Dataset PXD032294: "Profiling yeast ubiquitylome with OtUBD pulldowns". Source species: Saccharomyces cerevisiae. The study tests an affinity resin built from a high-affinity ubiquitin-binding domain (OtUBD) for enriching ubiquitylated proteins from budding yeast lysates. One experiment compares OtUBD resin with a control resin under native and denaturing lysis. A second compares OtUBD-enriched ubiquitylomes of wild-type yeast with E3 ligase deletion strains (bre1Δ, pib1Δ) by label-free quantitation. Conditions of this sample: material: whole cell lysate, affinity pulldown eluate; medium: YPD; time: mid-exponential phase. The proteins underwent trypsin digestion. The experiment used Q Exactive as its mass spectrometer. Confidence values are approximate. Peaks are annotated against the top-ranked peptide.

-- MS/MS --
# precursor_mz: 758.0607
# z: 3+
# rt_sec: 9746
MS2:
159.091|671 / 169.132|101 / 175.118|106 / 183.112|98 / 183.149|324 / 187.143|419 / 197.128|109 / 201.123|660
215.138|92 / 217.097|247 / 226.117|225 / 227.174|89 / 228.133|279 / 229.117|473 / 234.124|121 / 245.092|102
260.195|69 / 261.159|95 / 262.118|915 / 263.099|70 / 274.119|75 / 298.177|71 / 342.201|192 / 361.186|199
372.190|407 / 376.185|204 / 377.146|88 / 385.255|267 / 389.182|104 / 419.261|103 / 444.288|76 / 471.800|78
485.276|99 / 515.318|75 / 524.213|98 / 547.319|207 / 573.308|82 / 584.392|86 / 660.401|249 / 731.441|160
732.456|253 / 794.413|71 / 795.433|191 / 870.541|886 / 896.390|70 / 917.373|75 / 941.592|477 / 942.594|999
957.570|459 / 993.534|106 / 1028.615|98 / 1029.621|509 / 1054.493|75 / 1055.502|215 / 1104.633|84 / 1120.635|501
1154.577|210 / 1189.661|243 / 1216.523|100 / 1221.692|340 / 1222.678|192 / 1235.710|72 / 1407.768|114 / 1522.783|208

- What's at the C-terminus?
  K, lysine.

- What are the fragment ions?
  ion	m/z
y(4)	419.261
y(5) +Q	547.319
y(6) +I	660.401
y(8) +PI	870.541
y(9) +S	957.570
y(10) +Y	1120.635
y(11) +T	1221.692
y(12) +W	1407.768
y(13) +D	1522.783
b(2) +FN	262.118
b(4) +FD	524.213
b(2)-NH3	245.092
a(2)	234.124
int(SPI)	298.177
int(DLL)	342.201
int(FDL)	376.185
int(NFD)	377.146
W immonium	159.091

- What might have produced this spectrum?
  * FNFDLLDWTYSPIIQSGKK: 0.99

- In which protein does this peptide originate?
  FACT complex subunit SPT16 (SPT16, P32558), residues 248 to 266.

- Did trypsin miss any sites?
  The number of missed sites is 1: after K18.

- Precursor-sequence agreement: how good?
  Against the calculated m/z of 758.0598, the error is +1.2 ppm.